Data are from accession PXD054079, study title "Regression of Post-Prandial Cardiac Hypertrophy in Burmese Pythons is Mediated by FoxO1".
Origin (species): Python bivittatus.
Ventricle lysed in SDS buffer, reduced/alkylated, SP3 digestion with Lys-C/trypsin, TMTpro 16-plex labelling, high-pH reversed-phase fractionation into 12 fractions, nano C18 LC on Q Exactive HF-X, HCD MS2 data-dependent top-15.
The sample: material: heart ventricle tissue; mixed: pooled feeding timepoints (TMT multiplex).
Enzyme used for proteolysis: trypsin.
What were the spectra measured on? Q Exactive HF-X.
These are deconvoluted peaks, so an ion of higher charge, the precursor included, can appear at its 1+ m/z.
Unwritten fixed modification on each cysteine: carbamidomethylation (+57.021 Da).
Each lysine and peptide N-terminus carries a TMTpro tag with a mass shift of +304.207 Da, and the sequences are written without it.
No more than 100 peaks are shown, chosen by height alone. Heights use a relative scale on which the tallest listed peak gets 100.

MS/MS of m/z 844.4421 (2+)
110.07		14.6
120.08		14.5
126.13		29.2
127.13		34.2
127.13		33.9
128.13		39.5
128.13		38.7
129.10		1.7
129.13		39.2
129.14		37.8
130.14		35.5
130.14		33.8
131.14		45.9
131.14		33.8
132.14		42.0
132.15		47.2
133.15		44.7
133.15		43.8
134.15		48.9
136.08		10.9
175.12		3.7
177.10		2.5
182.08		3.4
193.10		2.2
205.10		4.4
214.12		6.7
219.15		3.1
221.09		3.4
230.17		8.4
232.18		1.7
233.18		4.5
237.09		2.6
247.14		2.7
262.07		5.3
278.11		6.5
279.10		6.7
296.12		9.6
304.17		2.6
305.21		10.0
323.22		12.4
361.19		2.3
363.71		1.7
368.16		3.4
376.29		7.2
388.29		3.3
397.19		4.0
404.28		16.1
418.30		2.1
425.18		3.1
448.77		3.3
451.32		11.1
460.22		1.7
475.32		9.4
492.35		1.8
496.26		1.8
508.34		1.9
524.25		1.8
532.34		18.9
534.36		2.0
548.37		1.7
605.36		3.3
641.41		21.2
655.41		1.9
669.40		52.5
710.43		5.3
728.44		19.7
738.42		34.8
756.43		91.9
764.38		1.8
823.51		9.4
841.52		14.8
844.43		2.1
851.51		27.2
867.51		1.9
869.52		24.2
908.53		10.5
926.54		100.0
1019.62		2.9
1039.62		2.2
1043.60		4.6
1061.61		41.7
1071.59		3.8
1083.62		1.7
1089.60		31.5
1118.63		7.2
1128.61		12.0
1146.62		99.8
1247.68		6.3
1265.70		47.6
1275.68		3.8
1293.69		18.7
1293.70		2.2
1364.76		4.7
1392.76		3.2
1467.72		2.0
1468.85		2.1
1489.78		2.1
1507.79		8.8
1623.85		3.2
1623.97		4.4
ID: VAGHSLGYGFVNY - 0.99
Elemental formula: C73[13C]7H115N17[15N]2O21; Monoisotopic mass: 1686.8690 Da; Precursor error: +0.4 ppm; Bonds covered: 12 of 12; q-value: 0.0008; Specificity: one end was not made by the enzyme
Peak labels: 182.08 = y1 | 296.12 = y2 | 404.28 = b1 | 475.32 = b2 | 532.34 = b3 | 669.40 = b4 | 756.43 = b5 | 869.52 = b6 | 926.54 = b7 | 1089.60 = b8 | 1146.62 = b9 | 1293.69 = b10 | 1392.76 = b11 | 278.11 = y2-H2O | 279.10 = y2-NH3 | 524.25 = y4-H2O | 738.42 = b5-H2O | 851.51 = b6-H2O | 908.53 = b7-H2O | 1071.59 = b8-H2O | 1128.61 = b9-H2O | 1275.68 = b10-H2O | 1489.78 = b12-NH3 | 376.29 = a1 | 641.41 = a4 | 728.44 = a5 | 841.52 = a6 | 1061.61 = a8 | 1118.63 = a9 | 1265.70 = a10 | 1364.76 = a11 | 177.10 = internal GF-CO | 193.10 = internal GY-CO | 205.10 = internal GF | 214.12 = internal VN | 219.15 = internal FV-CO | 221.09 = internal GY | 247.14 = internal FV | 304.17 = internal GFV | 361.19 = internal FVN | 368.16 = internal YGF | 425.18 = internal GYGF | 110.07 = H immonium | 120.08 = F immonium | 136.08 = Y immonium | 305.21 = cleaved tag | 126.13 = tag reporter | 127.13 = tag reporter | 127.13 = tag reporter | 128.13 = tag reporter | 128.13 = tag reporter | 129.13 = tag reporter | 129.14 = tag reporter | 130.14 = tag reporter | 130.14 = tag reporter | 131.14 = tag reporter | 131.14 = tag reporter | 132.14 = tag reporter | 132.15 = tag reporter | 133.15 = tag reporter | 133.15 = tag reporter | 134.15 = tag reporter